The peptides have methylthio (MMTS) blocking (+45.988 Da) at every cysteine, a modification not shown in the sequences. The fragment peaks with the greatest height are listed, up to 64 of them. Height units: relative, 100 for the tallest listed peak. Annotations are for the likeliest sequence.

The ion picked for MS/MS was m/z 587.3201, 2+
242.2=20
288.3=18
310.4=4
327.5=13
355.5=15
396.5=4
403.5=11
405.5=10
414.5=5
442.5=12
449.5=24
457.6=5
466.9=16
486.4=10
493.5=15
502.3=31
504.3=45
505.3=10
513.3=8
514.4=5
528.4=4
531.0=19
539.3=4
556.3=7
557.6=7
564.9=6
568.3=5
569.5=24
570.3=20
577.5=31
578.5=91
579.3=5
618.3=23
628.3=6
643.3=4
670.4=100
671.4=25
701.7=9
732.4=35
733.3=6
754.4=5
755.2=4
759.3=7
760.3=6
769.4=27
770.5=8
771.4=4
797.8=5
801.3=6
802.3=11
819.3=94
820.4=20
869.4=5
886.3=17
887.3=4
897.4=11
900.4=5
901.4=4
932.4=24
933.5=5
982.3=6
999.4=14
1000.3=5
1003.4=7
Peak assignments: b3 at 242.2 | y2 at 288.3 | b5 at 442.5 | y8^2 at 466.9 | y9^2 at 502.3 | y4-18 at 513.3 | y4 at 531.0 | b6-17 at 539.3 | b6 at 556.3 | p-18^2 at 578.5 | y5 at 618.3 | b7 at 643.3 | y6 at 732.4 | y6 iso1 at 733.3 | b8-17 at 754.4 | y7-18 at 801.3 | y7-17 at 802.3 | y7 at 819.3 | y7 iso1 at 820.4 | b9-17 at 869.4 | b9 at 886.3 | b9 iso1 at 887.3 | y8 at 932.4 | y8 iso1 at 933.5 | b10-17 at 982.3 | b10 at 999.4 | b10 iso1 at 1000.3 | y9 at 1003.4
Possible sequences:
#1 GLALSNSQDIR, 90%
Modifications: none | Elemental formula: C48H84N16O18 | Precursor mass error: +9.1 ppm | Intensity explained: 51% | Bonds covered: 8 of 10 | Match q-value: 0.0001 | Protein: Ubiquitin carboxyl-terminal hydrolase (BEMITA_LOCUS3222, A0A9P0A4K2) | Protein positions: 128-138 | Protein's organism: Bemisia tabaci | Order not shown by the fragments: G1-L2, Q8-D9

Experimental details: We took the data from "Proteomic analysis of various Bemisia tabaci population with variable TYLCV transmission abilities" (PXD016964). The specimen is from Bemisia tabaci. Peptides were generated by digestion with trypsin. Mass spectrometer: LTQ Orbitrap Velos. Expect fragment mass errors of up to 0.5 m/z.